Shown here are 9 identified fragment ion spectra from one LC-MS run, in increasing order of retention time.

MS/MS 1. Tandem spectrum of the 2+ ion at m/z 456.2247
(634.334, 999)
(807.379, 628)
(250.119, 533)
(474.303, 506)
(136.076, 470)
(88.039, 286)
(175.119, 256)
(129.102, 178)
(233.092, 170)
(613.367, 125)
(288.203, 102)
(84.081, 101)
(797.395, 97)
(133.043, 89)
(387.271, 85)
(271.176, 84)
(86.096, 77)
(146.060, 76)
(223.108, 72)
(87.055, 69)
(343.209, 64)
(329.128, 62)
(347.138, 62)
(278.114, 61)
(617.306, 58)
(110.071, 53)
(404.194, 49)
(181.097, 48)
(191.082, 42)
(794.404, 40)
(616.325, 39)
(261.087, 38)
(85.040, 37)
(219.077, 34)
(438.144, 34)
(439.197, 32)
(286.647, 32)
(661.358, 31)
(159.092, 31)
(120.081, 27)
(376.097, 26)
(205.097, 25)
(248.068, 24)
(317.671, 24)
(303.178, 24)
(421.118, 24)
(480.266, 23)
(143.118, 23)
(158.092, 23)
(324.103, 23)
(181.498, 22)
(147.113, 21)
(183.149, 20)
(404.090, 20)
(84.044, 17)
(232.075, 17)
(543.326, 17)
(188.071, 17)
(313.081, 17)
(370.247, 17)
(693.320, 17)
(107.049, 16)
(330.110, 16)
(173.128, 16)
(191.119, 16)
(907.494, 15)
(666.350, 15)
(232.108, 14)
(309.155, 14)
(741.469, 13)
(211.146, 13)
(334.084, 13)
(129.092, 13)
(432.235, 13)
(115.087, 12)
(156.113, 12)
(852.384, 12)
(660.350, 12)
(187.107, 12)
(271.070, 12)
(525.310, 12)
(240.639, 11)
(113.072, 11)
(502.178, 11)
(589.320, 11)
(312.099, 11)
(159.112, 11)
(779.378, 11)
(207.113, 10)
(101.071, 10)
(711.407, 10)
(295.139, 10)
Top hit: NYC[+57.0215]SVIR
Match confidence: 0.99
Close rivals: n/a
Chemical formula: C38H62N12O12S
Protein: Ribosomal protein RPL3 (RPL3, A0A125YQV2)
Residues: 152-158
What each peak is: 86.096 Imm-L/I, 87.055 a1, 133.043 Imm-C(cam), 136.076 Imm-Y, 158.092 y1-NH3, 159.112 int SV-CO, 175.119 y1, 187.107 int SV, 248.068 int C[+57.0215]S, 250.119 a2, 261.087 b2-NH3, 271.176 y2-NH3, 278.114 b2, 288.203 y2, 309.155 y5-NH3 2+, 317.671 y5 2+, 324.103 int YC[+57.0215], 329.128 int C[+57.0215]SV-H2O, 347.138 int C[+57.0215]SV, 370.247 y3-NH3, 387.271 y3, 421.118 b3-NH3, 438.144 b3, 474.303 y4, 616.325 y5-H2O, 617.306 y5-NH3, 634.334 y5, 797.395 y6

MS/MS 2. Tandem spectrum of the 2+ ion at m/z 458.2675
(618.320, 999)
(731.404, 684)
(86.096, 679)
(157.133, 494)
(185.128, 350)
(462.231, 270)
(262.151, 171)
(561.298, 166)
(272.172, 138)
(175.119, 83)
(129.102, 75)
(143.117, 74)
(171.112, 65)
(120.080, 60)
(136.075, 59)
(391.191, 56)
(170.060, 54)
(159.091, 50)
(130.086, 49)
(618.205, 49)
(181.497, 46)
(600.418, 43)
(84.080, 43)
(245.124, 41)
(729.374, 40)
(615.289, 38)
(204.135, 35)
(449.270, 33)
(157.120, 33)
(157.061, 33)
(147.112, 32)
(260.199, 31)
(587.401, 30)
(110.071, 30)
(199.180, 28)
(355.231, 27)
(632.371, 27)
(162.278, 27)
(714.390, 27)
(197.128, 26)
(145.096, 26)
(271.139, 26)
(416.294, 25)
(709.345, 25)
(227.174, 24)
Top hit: ALLGVAESR
Match confidence: 0.99
Close rivals: n/a
Chemical formula: C39H70N12O13
Protein: Pre-mRNA processing factor PRP3 (TGME49_219790, S8EQT4)
Residues: 162-170
What each peak is: 86.096 Imm-L/I, 143.117 int LG-CO, 157.133 a2, 171.112 int LG, 175.119 y1, 185.128 b2, 199.180 int LL-CO, 227.174 int LL, 245.124 y2-NH3, 262.151 y2, 355.231 b4, 391.191 y3, 462.231 y4, 561.298 y5, 618.320 y6, 731.404 y7

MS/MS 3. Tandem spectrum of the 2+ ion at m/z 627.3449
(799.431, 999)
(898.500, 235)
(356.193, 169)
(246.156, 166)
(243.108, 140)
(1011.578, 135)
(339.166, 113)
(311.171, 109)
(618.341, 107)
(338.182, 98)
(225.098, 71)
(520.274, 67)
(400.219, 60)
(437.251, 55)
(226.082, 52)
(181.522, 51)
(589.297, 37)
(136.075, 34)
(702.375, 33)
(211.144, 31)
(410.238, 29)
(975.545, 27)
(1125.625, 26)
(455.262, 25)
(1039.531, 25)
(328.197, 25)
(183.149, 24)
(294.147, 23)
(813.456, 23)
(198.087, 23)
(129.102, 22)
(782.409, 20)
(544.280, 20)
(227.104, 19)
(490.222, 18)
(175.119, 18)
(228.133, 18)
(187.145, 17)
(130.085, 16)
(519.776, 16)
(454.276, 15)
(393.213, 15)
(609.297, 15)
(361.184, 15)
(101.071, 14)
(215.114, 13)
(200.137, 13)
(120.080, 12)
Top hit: QNIVPIVEDAR
Match confidence: 0.99
Close rivals: n/a
Chemical formula: C54H92N16O18
Protein: rRNA 2'-O-methyltransferase fibrillarin (TGME49_311430, A0A125YVR6)
Residues: 192-202
What each peak is: 101.071 a1, 175.119 y1, 183.149 int PI-CO, 211.144 int PI, 215.114 a2, 225.098 b2-H2O, 226.082 b2-NH3, 228.133 int NI, 243.108 b2, 246.156 y2, 328.197 a3, 338.182 b3-H2O, 339.166 b3-NH3, 356.193 b3, 361.184 y3, 400.219 y7 2+, 437.251 b4-H2O, 455.262 b4, 490.222 y4, 589.297 y5, 618.341 prec-H2O 2+, 702.375 y6, 782.409 y7-NH3, 799.431 y7, 898.500 y8, 1011.578 y9, 1125.625 y10

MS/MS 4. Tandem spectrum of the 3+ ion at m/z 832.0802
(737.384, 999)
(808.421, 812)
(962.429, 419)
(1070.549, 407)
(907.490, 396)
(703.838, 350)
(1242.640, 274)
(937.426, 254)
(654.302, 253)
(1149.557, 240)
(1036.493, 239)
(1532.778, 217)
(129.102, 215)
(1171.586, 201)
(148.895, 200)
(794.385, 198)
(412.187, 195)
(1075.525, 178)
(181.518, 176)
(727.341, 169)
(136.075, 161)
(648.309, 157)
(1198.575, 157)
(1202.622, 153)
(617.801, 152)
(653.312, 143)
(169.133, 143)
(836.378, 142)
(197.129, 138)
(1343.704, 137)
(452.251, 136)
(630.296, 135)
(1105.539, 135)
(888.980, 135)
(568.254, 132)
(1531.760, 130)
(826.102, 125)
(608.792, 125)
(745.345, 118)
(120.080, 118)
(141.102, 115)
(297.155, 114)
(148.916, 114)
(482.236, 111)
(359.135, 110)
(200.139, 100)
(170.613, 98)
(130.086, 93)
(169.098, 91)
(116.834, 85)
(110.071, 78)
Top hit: VPAQDFAPHSTTATYVAPSTSFAK
Match confidence: 0.90
Close rivals: n/a
Chemical formula: C113H168N28O36
Protein: Uncharacterized protein (TGME49_305930, A0A125YFD7)
Residues: 16-39
What each peak is: 110.071 Imm-H, 120.080 Imm-F, 129.102 y1-H2O, 130.086 y1-NH3, 136.075 Imm-Y, 141.102 int PA-CO, 169.098 int PA, 169.133 a2, 197.129 b2, 200.139 y2-H2O, 297.155 int PAQ, 412.187 int PAQD, 452.251 y4, 482.236 b9 2+, 617.801 b12-H2O 2+, 653.312 b13-H2O 2+, 703.838 b14-H2O 2+, 737.384 y7, 794.385 b15 2+, 808.421 y8, 907.490 y9, 1070.549 y10, 1149.557 y22 2+, 1242.640 y12, 1531.760 y15

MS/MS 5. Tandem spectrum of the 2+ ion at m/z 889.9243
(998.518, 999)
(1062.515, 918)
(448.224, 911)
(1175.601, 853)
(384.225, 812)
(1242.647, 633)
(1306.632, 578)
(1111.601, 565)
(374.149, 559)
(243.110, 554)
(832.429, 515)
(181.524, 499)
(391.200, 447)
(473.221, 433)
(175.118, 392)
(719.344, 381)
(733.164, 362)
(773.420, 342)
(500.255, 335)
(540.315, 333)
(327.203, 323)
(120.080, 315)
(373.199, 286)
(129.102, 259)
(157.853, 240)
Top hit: VMNQMLTEIDGVGPM[+15.9949]K
Match confidence: 0.90
Close rivals: n/a
Chemical formula: C74H127N19O25S3
Protein: Cell division protein CDC48CY (CDC48CY, A0A125YX45)
Residues: 606-621
What each peak is: 129.102 y1-H2O, 327.203 y3-CH4SO, 374.149 int MNQ, 384.225 y4-CH4SO, 391.200 y3, 448.224 y4, 473.221 b4, 540.315 y6-CH4SO, 719.344 y7, 832.429 y8, 998.518 y10-CH4SO, 1062.515 y10, 1111.601 y11-CH4SO, 1175.601 y11, 1242.647 y12-CH4SO, 1306.632 y12

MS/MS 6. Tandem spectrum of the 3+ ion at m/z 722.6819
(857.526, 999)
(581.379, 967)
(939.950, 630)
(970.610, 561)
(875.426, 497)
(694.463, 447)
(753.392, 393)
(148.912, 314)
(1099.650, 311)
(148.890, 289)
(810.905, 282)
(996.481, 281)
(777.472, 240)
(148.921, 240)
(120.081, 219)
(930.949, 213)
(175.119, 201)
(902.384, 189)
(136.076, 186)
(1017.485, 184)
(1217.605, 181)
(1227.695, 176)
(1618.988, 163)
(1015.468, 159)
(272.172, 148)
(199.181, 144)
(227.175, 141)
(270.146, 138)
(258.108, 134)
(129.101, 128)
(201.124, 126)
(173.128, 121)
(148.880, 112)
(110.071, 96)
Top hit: SSLEEDGDRVDADFSAALLR
Match confidence: 0.90
Close rivals: n/a
Chemical formula: C90H144N26O36
Protein: Nucleoporin autopeptidase (TGME49_259640, A0A125YI50)
Residues: 2830-2849
What each peak is: 120.081 Imm-F, 175.119 y1, 270.146 b3-H2O, 753.392 y14 2+, 777.472 y7, 810.905 y15 2+, 875.426 y16 2+, 930.949 y17-H2O 2+, 939.950 y17 2+
Probable co-eluting peptide: GC[+57.0215]QELYLPVIPR (2+), giving 272.172 y2, 581.379 y5, 694.463 y6, 857.526 y7, 970.610 y8, 1099.650 y9

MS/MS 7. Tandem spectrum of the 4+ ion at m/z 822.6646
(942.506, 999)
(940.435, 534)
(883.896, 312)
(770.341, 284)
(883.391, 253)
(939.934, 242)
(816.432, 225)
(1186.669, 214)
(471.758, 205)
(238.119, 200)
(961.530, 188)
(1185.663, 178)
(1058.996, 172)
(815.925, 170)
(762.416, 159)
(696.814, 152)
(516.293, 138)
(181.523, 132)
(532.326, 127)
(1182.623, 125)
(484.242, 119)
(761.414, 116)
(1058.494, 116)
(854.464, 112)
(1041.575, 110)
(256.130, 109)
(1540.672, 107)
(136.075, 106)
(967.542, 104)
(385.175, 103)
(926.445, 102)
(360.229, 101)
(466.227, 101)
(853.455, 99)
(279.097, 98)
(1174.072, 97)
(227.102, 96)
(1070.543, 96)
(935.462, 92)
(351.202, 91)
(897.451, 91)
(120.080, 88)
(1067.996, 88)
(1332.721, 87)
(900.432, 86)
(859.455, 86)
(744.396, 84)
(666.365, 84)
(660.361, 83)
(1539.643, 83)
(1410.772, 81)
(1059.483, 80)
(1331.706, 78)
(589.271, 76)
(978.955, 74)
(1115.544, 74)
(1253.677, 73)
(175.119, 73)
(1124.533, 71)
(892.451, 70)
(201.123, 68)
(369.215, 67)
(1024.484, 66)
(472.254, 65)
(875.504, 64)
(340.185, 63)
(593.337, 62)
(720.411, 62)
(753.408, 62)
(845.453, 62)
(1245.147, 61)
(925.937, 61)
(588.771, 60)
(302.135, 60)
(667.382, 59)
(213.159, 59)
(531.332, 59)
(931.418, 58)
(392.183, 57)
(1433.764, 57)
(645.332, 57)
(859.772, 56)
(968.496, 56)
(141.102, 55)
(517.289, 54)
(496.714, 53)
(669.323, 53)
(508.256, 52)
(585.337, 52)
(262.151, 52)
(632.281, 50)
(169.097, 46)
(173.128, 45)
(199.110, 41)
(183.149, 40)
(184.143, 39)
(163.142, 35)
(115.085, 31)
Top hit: GRHDHSAC[+57.0215]ALASEFPELPASLVPTVEPFPR
Match confidence: 0.90
Close rivals: n/a
Chemical formula: C146H223N41O44S
Protein: Transmembrane protein (TGME49_311210, S8EUS1)
Residues: 432-461
What each peak is: 120.080 Imm-F, 175.119 y1, 238.119 int PAS-H2O, 256.130 int PAS, 340.185 int PEL, 369.215 int LPAS, 471.758 y8 2+, 496.714 b9 2+, 516.293 y4, 588.771 b11 2+, 589.271 b16 3+, 632.281 b12 2+, 645.332 y5, 696.814 b13 2+, 744.396 y6, 770.341 b14 2+, 845.453 y7, 883.391 b16 2+, 883.896 b16 2+ 13C, 931.418 b17-NH3 2+, 939.934 b17 2+, 940.435 b17 2+ 13C, 942.506 y8, 1041.575 y9, 1058.494 b20-H2O 2+, 1058.996 b20-NH3 2+

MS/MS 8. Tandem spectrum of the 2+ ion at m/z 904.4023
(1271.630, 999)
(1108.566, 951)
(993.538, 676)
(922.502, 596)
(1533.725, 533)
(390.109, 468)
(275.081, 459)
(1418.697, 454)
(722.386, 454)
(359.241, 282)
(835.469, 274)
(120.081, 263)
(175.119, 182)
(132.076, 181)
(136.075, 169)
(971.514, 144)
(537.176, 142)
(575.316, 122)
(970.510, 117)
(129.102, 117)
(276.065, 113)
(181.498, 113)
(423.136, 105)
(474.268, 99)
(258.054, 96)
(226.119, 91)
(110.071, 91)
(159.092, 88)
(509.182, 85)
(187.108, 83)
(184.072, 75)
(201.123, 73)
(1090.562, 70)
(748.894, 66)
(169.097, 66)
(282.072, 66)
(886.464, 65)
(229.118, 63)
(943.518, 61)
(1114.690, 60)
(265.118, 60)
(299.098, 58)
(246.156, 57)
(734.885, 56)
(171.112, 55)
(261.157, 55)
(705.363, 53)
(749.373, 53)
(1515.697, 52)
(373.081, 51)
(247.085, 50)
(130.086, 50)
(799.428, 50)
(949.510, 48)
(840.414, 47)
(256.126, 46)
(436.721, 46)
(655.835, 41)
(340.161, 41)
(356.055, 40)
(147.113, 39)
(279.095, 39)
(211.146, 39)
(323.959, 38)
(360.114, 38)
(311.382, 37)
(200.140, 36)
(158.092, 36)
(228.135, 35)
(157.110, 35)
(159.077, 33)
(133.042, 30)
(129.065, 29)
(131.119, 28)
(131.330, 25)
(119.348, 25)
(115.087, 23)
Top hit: NC[+57.0215]DFYDASIFTDLAR
Match confidence: 0.99
Close rivals: n/a
Chemical formula: C79H114N20O27S
Protein: guanylate cyclase (TGME49_254370, S8GT16)
Residues: 1225-1239
What each peak is: 120.081 Imm-F, 133.042 Imm-C(cam), 136.075 Imm-Y, 157.110 y1-H2O, 158.092 y1-NH3, 159.077 int AS, 175.119 y1, 201.123 int SI, 229.118 int DL, 246.156 y2, 247.085 a2, 258.054 b2-NH3, 275.081 b2, 276.065 int C[+57.0215]D, 359.241 y3, 373.081 b3-NH3, 390.109 b3, 423.136 int C[+57.0215]DF, 474.268 y4, 509.182 a4, 537.176 b4, 575.316 y5, 705.363 y6-NH3, 722.386 y6, 835.469 y7, 922.502 y8, 993.538 y9, 1090.562 y10-H2O, 1108.566 y10, 1271.630 y11, 1418.697 y12, 1533.725 y13

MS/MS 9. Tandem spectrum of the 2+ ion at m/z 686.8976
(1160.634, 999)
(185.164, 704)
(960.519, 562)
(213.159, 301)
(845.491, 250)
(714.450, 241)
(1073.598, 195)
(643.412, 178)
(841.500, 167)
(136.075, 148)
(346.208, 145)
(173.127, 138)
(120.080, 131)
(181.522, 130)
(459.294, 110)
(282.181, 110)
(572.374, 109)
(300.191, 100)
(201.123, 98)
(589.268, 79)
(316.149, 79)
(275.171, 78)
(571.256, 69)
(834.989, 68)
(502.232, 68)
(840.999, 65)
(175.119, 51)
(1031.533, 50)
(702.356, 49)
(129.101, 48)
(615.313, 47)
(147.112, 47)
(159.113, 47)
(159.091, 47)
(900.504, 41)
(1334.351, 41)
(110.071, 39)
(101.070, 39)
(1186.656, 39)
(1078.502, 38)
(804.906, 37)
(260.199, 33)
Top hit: VISLDMAALIAGAK
Match confidence: 0.99
Close rivals: n/a
Chemical formula: C61H109N15O18S
Protein: ClpB, putative (TGME49_275690, S8FDW1)
Residues: 384-397
What each peak is: 129.101 y1-H2O, 147.112 y1, 185.164 a2, 201.123 y2-NH3, 213.159 b2, 275.171 y3, 282.181 b3-H2O, 300.191 b3, 316.149 int SLD, 346.208 y4, 459.294 y5, 572.374 y6, 643.412 y7, 714.450 y8, 845.491 y9, 960.519 y10, 1073.598 y11, 1160.634 y12

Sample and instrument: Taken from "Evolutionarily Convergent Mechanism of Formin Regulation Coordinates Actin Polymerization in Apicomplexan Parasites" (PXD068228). Source species: Toxoplasma gondii ME49. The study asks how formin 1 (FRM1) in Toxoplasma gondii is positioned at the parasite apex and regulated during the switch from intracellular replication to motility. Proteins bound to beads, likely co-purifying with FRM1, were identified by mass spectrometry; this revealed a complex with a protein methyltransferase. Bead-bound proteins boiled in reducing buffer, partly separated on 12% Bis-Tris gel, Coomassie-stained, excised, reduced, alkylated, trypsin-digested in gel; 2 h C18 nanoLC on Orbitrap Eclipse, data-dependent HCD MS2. Sample conditions: strain: ME49; extract: in-gel tryptic digest. Protease: trypsin. The peptides were measured on Orbitrap Eclipse.